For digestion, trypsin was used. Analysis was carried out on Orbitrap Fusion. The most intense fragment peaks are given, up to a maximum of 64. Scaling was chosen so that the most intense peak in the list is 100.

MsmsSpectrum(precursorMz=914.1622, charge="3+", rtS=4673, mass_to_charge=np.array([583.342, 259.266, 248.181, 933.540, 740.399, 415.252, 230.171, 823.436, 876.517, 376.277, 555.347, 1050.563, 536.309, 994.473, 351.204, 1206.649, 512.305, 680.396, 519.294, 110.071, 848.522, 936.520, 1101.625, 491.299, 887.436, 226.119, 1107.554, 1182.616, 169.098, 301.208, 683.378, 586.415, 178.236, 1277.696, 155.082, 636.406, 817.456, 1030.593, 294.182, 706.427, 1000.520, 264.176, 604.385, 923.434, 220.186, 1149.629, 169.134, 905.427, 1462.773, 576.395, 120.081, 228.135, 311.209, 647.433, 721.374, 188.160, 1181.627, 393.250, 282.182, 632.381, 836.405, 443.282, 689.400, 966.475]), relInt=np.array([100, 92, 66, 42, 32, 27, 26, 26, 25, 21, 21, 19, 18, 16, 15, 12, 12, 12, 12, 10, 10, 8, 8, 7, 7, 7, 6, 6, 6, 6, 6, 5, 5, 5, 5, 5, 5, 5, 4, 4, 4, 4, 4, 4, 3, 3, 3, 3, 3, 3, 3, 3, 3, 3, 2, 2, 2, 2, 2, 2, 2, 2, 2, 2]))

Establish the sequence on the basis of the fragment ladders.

For precursor m/z 914.1622 and charge 3+: neutral mass 2739.465 Da.

y series, C-terminal end first, starting from the mass of water plus a proton (19.018):
y1 376.277: +357.259 = K(+229.16)
y2 536.309: +160.032 = C(+57.02)
y3 683.378: +147.069 = F
y4 740.399: +57.021 = G
y5 887.436: +147.037 = M(+15.99)
y6 1000.520: +113.084 = L/I
From the end of the y ladder to the whole peptide (MH+): 1739.95 = a stretch that the mass alone does not identify

The b ladder begins at 1.007 (a proton) and is read from the N-terminus:
b1 301.208: +300.201 = A with the terminal +229.16
b2 415.252: +114.044 = N
b3 512.305: +97.053 = P
b4 583.342: +71.037 = A
b5 680.396: +97.054 = P
b7 876.517: +196.121 = a gap consistent with P + V
b8 933.540: +57.023 = G
b9 1030.593: +97.053 = P
b10 1101.625: +71.032 = A

The complement of y 1000.520 lies 639.33 from b 1101.625: a stretch that the mass alone does not identify

That gives (tmt)-ANPAP[196.121]GPA[639.33]LM(ox)GFC(cam)K(tmt); these steps do not settle the rest. Read L as L or I.

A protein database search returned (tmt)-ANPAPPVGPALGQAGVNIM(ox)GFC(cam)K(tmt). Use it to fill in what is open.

Gap 196.121 -> PV (196.121)
Gap 639.33 -> LGQAGVN (639.334)
Peptide mass: 2739.461 Da (calculated).

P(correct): 99%
Identified fragments: 120.081 imm. F; 155.082 int. GP; 169.098 int. PA; 226.119 int. GPA; 228.135 int. NI; 230.171 intact tag; 282.182 int. PAL; 294.182 int. PPV; 301.208 b1; 351.204 int. PPVG; 376.277 y1; 415.252 b2; 512.305 b3; 519.294 int. PAPPVG; 536.309 y2; 555.347 a4; 583.342 b4; 680.396 b5; 683.378 y3; 740.399 y4; 823.436 y5-CH4SO; 848.522 a7; 876.517 b7; 887.436 y5; 933.540 b8; 936.520 y6-CH4SO; 1000.520 y6; 1030.593 b9; 1050.563 y7-CH4SO; 1101.625 b10; 1149.629 y8-CH4SO; 1206.649 y9-CH4SO; 1277.696 y10-CH4SO; 1462.773 y12-CH4SO